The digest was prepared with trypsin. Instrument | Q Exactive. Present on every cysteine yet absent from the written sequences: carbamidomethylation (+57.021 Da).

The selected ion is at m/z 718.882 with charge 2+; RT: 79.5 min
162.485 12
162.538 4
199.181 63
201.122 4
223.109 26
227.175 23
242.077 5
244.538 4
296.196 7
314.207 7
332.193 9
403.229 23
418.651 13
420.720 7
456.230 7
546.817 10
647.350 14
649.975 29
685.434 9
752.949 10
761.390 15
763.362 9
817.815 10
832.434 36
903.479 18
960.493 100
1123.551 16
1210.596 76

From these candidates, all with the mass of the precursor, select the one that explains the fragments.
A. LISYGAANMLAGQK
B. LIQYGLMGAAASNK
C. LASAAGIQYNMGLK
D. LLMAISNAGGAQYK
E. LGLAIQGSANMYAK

A

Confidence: 99%
Peak annotations: a2 199.18; internal IS 201.12; b2 227.18; b3-H2O 296.20; b3 314.21; y3 332.19; y4 403.23; y6 647.35; y7 761.39; y8 832.43; y9 903.48; y10 960.49; y11 1123.55; y12 1210.60